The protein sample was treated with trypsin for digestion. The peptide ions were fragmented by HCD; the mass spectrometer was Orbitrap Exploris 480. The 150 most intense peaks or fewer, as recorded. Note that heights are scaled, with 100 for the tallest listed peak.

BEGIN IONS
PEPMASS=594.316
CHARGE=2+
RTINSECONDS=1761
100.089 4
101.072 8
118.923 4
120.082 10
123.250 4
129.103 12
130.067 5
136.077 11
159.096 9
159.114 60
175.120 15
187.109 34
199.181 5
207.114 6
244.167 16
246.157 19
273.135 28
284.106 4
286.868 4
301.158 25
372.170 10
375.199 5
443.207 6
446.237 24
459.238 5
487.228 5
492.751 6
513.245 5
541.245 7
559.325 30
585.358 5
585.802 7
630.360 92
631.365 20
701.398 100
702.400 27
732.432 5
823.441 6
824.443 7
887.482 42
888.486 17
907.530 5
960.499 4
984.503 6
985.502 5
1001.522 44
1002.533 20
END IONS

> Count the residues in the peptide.
Its length is 11 residues.

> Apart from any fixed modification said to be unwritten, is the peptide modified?
No, none.

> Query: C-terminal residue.
R (arginine).

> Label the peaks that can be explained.
701.398 -> y7 | 630.360 -> y6 | 159.114 -> a2 | 1001.522 -> y9 | 887.482 -> y8 | 187.109 -> b2 | 559.325 -> y5 | 702.400 -> y7 M+1 | 446.237 -> y4 | 631.365 -> y6 M+1 | 1002.533 -> y9 M+1 | 246.157 -> y2 | 888.486 -> y8 M+1 | 175.120 -> y1 | 372.170 -> internal NWA | 541.245 -> b5-NH3 | 585.802 -> precursor-NH3^2+ | 984.503 -> y9-NH3 | 492.751 -> y9-NH3^2+ | 443.207 -> internal NWAA | 985.502 -> y9-NH3 M+1 | 375.199 -> y3 | 459.238 -> a4 | 487.228 -> b4

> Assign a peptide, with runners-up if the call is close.
1. SVNWAAIAEAR (prob. 0.99)

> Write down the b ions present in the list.
b2 and b4.